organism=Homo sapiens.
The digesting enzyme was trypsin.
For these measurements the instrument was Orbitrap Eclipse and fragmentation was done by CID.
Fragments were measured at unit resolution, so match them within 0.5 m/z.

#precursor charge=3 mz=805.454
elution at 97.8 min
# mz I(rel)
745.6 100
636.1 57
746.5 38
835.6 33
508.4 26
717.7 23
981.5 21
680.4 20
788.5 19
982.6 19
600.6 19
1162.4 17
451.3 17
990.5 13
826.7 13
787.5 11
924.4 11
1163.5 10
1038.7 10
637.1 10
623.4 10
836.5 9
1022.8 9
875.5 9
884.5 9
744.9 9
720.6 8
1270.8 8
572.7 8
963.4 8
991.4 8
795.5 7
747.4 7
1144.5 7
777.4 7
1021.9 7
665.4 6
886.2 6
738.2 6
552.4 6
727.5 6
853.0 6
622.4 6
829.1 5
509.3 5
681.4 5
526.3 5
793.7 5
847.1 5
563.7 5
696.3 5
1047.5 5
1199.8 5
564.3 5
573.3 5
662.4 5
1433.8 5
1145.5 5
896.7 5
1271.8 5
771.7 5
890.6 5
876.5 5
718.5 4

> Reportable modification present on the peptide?
Modified: yes (a TMTpro tag on the N-terminus and a TMTpro tag on K17).

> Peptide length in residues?
A total of 17 residues.

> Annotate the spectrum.
- 451.3: y1
- 508.4: y2
- 623.4: y3
- 680.4: y4
- 795.5: y5
- 924.4: y6
- 981.5: y7
- 1144.5: y8
- 572.7: y8^2
- 835.6: y13^2
- 745.6: b4
- 1199.8: b8
- 600.6: b8^2
- 1270.8: b9
- 636.1: b9^2
- 1433.8: b10
- 717.7: b10^2
- 896.7: b14^2
- 662.4: y4-18
- 777.4: y5-18
- 963.4: y7-18
- 826.7: y13-18^2
- 727.5: b4-18
- 509.3: y2 M+1
- 681.4: y4 M+1
- 746.5: b4 M+1
- 1145.5: y8 M+1
- 1271.8: b9 M+1

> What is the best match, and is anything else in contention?
[+304.2071]-IITIPPFLAYGEDGDGK[+304.2071]
Certainty: secure
Close rivals: n/a

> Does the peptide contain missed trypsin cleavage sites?
Missed cleavages: none.

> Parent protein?
Peptidyl-prolyl cis-trans isomerase FKBP9 (FKBP9, O95302), residues 220 to 236.